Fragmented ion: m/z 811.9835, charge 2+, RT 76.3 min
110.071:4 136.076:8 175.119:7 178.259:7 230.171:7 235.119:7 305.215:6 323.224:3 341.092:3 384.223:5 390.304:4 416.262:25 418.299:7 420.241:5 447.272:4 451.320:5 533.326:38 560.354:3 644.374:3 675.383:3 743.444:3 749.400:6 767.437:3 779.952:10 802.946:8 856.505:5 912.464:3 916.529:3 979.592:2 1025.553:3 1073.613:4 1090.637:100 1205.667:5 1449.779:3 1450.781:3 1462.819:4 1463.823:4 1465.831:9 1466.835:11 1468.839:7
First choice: [+304.2071]-LDPHLVLDQLR
Posterior probability: 0.99
Elemental formula: C67[13C]7H124N18[15N]2O20; Calculated mass: 1621.9476 Da; Error: +3.0 ppm; Matched intensity: 66%; Neutral mass: 1621.952 Da; Order taken from the database: P3-H4, L7-D8, Q9-L10
Identified fragments:
m/z 1090.64: y9
m/z 533.33: b2
m/z 416.26: y3
m/z 175.12: y1
m/z 235.12: internal PH
m/z 418.30: b1
m/z 305.22: intact tag
m/z 1205.67: y10
m/z 1073.61: y9-NH3
m/z 390.30: a1
m/z 110.07: Imm-H
m/z 447.27: internal PHLV
m/z 675.38: internal PHLVLD
m/z 767.44: b4
m/z 743.44: y6
m/z 560.35: internal PHLVL
m/z 644.37: y5
m/z 979.59: b6

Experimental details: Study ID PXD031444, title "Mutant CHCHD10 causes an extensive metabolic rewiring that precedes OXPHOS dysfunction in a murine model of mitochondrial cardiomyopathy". Origin (species): Mus musculus. Conditions of this sample: material: heart. Protease used: trypsin. Which instrument and fragmentation? Orbitrap Fusion Lumos and HCD.